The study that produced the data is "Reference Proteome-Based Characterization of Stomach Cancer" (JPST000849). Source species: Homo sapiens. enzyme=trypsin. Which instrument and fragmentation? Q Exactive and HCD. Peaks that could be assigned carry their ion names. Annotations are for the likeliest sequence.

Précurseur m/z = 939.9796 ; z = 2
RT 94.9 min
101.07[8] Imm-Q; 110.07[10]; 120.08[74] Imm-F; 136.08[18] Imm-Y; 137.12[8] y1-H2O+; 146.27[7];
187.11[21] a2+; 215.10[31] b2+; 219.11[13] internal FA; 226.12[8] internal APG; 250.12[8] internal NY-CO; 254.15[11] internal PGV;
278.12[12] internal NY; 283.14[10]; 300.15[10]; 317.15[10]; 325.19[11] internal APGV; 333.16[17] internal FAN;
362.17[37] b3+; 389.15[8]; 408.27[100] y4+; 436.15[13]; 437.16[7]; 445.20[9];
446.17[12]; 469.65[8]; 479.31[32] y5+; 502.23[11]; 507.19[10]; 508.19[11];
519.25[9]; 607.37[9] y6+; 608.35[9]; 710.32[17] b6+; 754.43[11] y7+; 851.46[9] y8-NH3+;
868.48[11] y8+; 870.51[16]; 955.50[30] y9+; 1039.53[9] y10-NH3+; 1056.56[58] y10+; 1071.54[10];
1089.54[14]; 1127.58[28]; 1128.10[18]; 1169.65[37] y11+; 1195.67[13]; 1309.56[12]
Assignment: DVFANYLTSNFQAPGVK(+8)
Probability correct: 99%
Modified residues: a heavy SILAC label on K17
Formula: C80[13C]6H127N19[15N]2O26
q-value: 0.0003
Protein match: Zinc finger CCHC domain-containing protein 8 (ZCCHC8, Q6NZY4)
Protein positions: 397-413